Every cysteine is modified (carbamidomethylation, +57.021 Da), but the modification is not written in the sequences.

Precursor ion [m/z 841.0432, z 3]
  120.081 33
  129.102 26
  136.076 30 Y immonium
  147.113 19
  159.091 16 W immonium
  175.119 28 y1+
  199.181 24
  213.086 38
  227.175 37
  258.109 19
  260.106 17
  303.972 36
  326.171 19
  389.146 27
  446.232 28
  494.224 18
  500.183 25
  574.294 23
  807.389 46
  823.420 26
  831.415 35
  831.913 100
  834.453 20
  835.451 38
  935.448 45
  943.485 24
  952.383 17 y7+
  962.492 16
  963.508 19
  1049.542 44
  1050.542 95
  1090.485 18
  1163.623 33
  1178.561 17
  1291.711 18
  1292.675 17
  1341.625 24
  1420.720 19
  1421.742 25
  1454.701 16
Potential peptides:
* YYGLDTKWGDIEQWMEDSER: tentative, 60%

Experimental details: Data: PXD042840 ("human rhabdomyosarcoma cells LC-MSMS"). Species: Homo sapiens. Sample conditions: strain: RD cell line; EV-A71 strain H; material: cells; medium: DMEM with 2% FBS; treatment: EV-A71 infection + Pien Tze Huang; dose: 20 µg/mL Pien Tze Huang; MOI 0.01; time: 24 h. Enzyme: trypsin. Instrument: Q Exactive HF (fragmentation by HCD).